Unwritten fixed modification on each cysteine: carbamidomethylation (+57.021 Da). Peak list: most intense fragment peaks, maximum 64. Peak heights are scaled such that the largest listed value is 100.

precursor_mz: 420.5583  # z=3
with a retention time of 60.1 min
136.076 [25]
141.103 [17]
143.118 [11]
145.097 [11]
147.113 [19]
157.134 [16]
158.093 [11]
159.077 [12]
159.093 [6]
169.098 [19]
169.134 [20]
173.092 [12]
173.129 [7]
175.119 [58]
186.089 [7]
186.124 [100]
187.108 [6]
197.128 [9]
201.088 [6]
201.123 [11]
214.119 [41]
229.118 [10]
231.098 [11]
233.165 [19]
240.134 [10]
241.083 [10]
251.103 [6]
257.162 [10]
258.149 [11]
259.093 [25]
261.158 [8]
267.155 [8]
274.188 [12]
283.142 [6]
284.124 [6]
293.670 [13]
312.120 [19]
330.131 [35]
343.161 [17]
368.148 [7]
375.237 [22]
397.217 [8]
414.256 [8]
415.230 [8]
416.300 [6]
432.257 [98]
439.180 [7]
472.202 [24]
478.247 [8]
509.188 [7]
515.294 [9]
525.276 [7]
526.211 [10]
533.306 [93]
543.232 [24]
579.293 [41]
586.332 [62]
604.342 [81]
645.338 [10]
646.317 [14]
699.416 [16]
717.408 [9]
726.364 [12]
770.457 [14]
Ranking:
  NVEEAIATGTVR (99%)
Mods: none
Elemental formula: C52H90N16O20
Calculated mass: 1258.6517 Da
Bond coverage: 9 of 11
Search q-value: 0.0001
Order not shown by the fragments: N1-V2, A5-I6
Labelled peaks:
m/z 175.119: y1
m/z 274.188: y2
m/z 375.237: y3
m/z 432.257: y4
m/z 533.306: y5
m/z 267.155: y5++
m/z 604.342: y6
m/z 214.119: b2
m/z 343.161: b3
m/z 472.202: b4
m/z 158.093: y1-NH3
m/z 257.162: y2-NH3
m/z 415.230: y4-NH3
m/z 515.294: y5-H2O
m/z 258.149: y5-H2O++
m/z 586.332: y6-H2O
m/z 293.670: y6-H2O++
m/z 699.416: y7-H2O
m/z 770.457: y8-H2O
m/z 526.211: b5-NH3
m/z 186.124: a2
m/z 145.097: int AT-CO
m/z 159.077: int TG
m/z 173.092: int AT
m/z 173.129: int TV-CO
m/z 201.088: int EA
m/z 201.123: int TV
m/z 229.118: int VE
m/z 231.098: int EE-CO
m/z 241.083: int EE-H2O
m/z 259.093: int EE
m/z 312.120: int EEA-H2O
m/z 330.131: int EEA

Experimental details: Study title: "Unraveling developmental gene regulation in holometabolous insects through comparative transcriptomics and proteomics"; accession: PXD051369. Organism of origin: Bombyx mori. Sample details: material: whole animal; time: egg, freshly laid (white); stage: egg. Peptides were produced with trypsin as the protease. Fragmentation was carried out by HCD, with Orbitrap Exploris 480 as the instrument.